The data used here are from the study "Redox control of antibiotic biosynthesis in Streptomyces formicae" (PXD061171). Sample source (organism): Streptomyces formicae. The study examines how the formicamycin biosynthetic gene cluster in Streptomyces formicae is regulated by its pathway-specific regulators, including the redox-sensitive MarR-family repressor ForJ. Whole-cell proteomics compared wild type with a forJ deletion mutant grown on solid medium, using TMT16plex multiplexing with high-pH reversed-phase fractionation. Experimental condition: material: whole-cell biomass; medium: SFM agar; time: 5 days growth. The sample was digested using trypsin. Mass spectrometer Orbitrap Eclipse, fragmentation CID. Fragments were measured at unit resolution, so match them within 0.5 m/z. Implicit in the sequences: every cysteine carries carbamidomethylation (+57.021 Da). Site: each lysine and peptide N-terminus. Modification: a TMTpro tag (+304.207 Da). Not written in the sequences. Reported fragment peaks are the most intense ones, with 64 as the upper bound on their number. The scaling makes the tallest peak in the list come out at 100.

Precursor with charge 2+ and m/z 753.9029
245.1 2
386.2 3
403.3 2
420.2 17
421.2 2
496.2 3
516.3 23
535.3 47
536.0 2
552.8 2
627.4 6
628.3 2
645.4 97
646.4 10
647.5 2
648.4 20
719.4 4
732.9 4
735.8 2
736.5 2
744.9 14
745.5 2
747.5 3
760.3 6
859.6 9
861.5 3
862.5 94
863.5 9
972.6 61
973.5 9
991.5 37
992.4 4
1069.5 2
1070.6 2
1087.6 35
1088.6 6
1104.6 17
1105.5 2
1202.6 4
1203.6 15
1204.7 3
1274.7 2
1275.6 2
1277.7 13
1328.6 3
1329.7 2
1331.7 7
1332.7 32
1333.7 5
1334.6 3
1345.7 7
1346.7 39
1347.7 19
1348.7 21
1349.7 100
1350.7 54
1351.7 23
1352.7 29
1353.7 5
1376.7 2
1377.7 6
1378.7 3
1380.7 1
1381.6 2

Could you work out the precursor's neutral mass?
Applying (m/z − 1.00728) × 2 yields 1505.791 Da.

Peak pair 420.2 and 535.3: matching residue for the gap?
Measured gap 115.1 versus residue mass 115.0: a match to aspartate (D).

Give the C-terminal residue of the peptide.
That is arginine (R).

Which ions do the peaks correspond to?
y3 at 403.3; y4 at 516.3; y5 at 645.4; y6 at 760.3; y7 at 859.6; y8 at 972.6; y9 at 1087.6; b1 at 420.2; b2 at 535.3; b3 at 648.4; b4 at 747.5; b5 at 862.5; b6 at 991.5; b7 at 1104.6; b8 at 1203.6; b9 at 1332.7; y3-NH3 at 386.2; y5-H2O at 627.4; y9-H2O at 1069.5; a4 at 719.4; precursor-H2O^2+ at 744.9; b1 isotope at 421.2; y5 isotope at 646.4; b5 isotope at 863.5; b6 isotope at 992.4; y9 isotope at 1088.6; b7 isotope at 1105.5; b8 isotope at 1204.7; b9 isotope at 1333.7

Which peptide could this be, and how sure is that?
DDIVDEIVER (very high)

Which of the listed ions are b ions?
b1, b2, b3, b4, b5, b6, b7, b8 and b9.